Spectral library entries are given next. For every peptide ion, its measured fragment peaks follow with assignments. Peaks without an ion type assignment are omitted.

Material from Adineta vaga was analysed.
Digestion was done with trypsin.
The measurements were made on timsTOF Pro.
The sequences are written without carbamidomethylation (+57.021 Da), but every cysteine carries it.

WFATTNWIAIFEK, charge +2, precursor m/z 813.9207
- 276.156 | 9 y2
- 306.161 | 97 a2
- 334.156 | 43 b2
- 405.194 | 30 b3
- 421.209 | 56 internal FATT
- 423.224 | 73 y3
- 485.250 | 9 internal NWIA
- 536.309 | 64 y4
- 607.346 | 77 y5
- 720.425 | 100 y6
- 720.881 | 10 y12++
- 721.329 | 30 b6
- 805.407 | 29 parent-NH3++
- 890.378 | 15 b7-NH3
- 906.509 | 48 y7
- 1020.554 | 26 y8
- 1121.601 | 49 y9
- 1205.630 | 11 y10-NH3
- 1222.648 | 45 y10
- 1293.678 | 60 y11
Chance of being right: 0.99

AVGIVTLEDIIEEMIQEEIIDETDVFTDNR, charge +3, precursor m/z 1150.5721
- 289.162 | 25 y2
- 313.224 | 20 a4
- 341.214 | 12 b4
- 372.176 | 15 internal IEE
- 404.187 | 13 y3
- 500.238 | 24 internal IQEE
- 502.234 | 8 internal EMIQ
- 505.239 | 69 y4
- 523.326 | 7 b6-H2O
- 541.337 | 21 b6
- 635.286 | 9 y5-NH3
- 636.414 | 10 b7-H2O
- 652.307 | 100 y5
- 654.424 | 29 b7
- 751.373 | 30 y6
- 783.462 | 16 b8
- 866.400 | 50 y7
- 898.492 | 19 b9
- 967.453 | 53 y8
- 1011.575 | 34 b10
- 1078.481 | 6 y9-H2O
- 1096.482 | 29 y9
- 1124.656 | 35 b11
- 1193.501 | 7 y10-H2O
- 1211.522 | 66 y10
- 1253.699 | 9 b12
- 1324.602 | 34 y11
- 1382.760 | 7 b13
- 1437.713 | 6 y12
Chance of being right: 0.99

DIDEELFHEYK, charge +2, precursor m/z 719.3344
- 201.125 | 19 a2
- 229.119 | 19 b2
- 245.075 | 14 internal DE
- 310.177 | 18 y2
- 344.148 | 47 b3
- 356.110 | 7 internal DEE-H2O
- 374.121 | 36 internal DEE
- 398.222 | 7 internal LFH
- 414.179 | 14 internal FHE
- 421.215 | 31 y3-H2O
- 439.224 | 46 y3
- 445.196 | 9 a4
- 473.190 | 35 b4
- 483.237 | 7 y7++
- 487.204 | 24 internal IDEE
- 527.263 | 12 internal ELFH
- 538.759 | 14 y8-H2O++
- 547.766 | 15 y8++
- 558.273 | 13 y4-H2O
- 574.233 | 10 a5
- 576.280 | 89 y4
- 584.223 | 12 b5-H2O
- 596.269 | 9 y9-H2O++
- 602.233 | 48 b5
- 605.278 | 52 y9++
- 661.817 | 15 y10++
- 687.322 | 13 a6
- 705.333 | 7 y5-H2O
- 710.326 | 18 parent-H2O++
- 710.830 | 22 parent-NH3++
- 715.319 | 15 b6
- 723.347 | 93 y5
- 836.430 | 93 y6
- 947.466 | 10 y7-H2O
- 948.456 | 7 y7-NH3
- 965.471 | 61 y7
- 999.439 | 11 b8
- 1076.512 | 10 y8-H2O
- 1094.519 | 58 y8
- 1128.485 | 20 b9
- 1191.536 | 8 y9-H2O
- 1192.532 | 14 y9-NH3
- 1209.544 | 100 y9
Chance of being right: 0.99

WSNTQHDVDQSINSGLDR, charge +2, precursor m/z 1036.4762
- 371.128 | 6 b3-NH3
- 460.249 | 19 y4
- 547.288 | 18 y5
- 600.241 | 13 b5-NH3
- 617.271 | 12 b5
- 649.775 | 8 b11++
- 661.322 | 38 y6
- 726.339 | 5 a6
- 728.350 | 16 y13++
- 754.328 | 52 b6
- 774.407 | 10 y7
- 792.381 | 6 y14++
- 833.902 | 6 y15-H2O++
- 842.909 | 7 y15++
- 861.447 | 25 y8
- 869.351 | 8 b7
- 882.908 | 5 b16-H2O++
- 899.922 | 34 y16++
- 943.445 | 9 y17++
- 950.409 | 5 b8-H2O
- 968.423 | 29 b8
- 989.497 | 36 y9
- 1027.476 | 34 parent-H2O++
- 1027.968 | 100 parent-NH3++
- 1083.453 | 27 b9
- 1104.523 | 22 y10
- 1203.600 | 7 y11
- 1318.627 | 23 y12
- 1393.627 | 7 b12-H2O
- 1455.691 | 6 y13
- 1456.693 | 10 y13 iso1
Chance of being right: 0.99

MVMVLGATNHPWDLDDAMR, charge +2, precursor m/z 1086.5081
- 203.122 | 23 a2
- 362.159 | 45 b3
- 377.200 | 66 y3
- 443.271 | 14 internal VMVL
- 461.222 | 31 b4
- 492.223 | 21 y4
- 574.316 | 8 b5
- 607.252 | 15 y5
- 628.289 | 13 y10++
- 631.332 | 8 b6
- 702.368 | 18 b7
- 720.336 | 77 y6
- 803.422 | 26 b8
- 856.402 | 11 y15++
- 897.435 | 15 y16-NH3++
- 899.456 | 8 b9-H2O
- 971.454 | 10 y17++
- 1054.510 | 17 b10
- 1078.000 | 100 parent-NH3++
- 1118.492 | 42 y9
- 1119.500 | 57 y9 iso1
- 1255.552 | 12 y10
- 1369.597 | 24 y11
- 1470.630 | 9 y12
Chance of being right: 0.99